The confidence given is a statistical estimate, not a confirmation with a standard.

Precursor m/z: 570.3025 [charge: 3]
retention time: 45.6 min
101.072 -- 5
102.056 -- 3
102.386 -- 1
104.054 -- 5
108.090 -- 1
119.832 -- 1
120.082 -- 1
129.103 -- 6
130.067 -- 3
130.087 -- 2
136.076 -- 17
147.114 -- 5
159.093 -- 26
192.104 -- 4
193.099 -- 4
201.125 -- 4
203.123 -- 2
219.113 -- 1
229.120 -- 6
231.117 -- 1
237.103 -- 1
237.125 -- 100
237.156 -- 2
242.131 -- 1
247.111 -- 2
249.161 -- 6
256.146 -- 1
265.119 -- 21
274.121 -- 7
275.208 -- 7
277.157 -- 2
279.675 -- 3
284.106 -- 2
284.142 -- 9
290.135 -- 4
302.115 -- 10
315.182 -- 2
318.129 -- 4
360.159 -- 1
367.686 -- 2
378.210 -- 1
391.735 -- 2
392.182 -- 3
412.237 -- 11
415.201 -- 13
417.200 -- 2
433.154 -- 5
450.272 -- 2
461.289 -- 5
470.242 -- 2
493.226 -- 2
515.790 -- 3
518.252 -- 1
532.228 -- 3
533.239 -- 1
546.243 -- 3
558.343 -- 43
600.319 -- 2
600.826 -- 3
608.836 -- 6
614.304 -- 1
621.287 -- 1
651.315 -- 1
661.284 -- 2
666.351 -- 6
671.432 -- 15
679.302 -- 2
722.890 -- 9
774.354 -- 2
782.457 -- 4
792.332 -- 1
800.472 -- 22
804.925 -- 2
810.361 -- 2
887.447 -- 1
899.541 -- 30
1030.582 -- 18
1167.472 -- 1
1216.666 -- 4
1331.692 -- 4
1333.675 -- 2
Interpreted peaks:
147.114,y1
275.208,y2
461.289,y3
558.343,y4
279.675,y4²⁺
671.432,y5
800.472,y6
899.541,y7
450.272,y7²⁺
1030.582,y8
515.790,y8²⁺
1216.666,y9
608.836,y9²⁺
1331.692,y10
666.351,y10²⁺
722.890,y11²⁺
265.119,b2
378.210,b3
493.226,b4
810.361,b6
129.103,y1-H2O
130.087,y1-NH3
782.457,y6-H2O
391.735,y6-H2O²⁺
600.319,y9-NH3²⁺
247.111,b2-H2O
237.125,a2
201.125,int LD-CO
203.123,int MV-CO
229.120,int LD
231.117,int MV
249.161,int YL-CO
256.146,int PW-CO
274.121,int DW-CO
277.157,int YL
284.142,int PW
290.135,int WM-CO
302.115,int DW
315.182,int WK
318.129,int WM
360.159,int MVE
392.182,int YLD
412.237,int PWK
415.201,int LDW
417.200,int WMV
433.154,int DWM
532.228,int DWMV
546.243,int LDWM
102.056,Imm-E
104.054,Imm-M
136.076,Imm-Y
159.093,Imm-W
600.826,y9-NH3²⁺+i
Candidates, best first:
1. TYLDWMVELPWKK [very strong]
Modifications: none | Calculated mass: 1707.8695 Da | Share of listed intensity explained: 90% | Bonds covered: 11 of 12 | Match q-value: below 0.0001 | Source protein: Lon protease (lon, A0A4P6HPL7) | Measured neutral mass: 1707.886 Da

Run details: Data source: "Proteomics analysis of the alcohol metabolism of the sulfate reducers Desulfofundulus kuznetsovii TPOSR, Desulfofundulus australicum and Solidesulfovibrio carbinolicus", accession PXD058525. Conditions of this sample: material: cells; genotype: wild type; treatment: electron donor: methanol; dose: 20 mM; medium: sulfate basal medium with cobalt and vitamin B12; time: mid-exponential phase. Protease used: trypsin. Data were collected with HCD fragmentation on Orbitrap Exploris 480.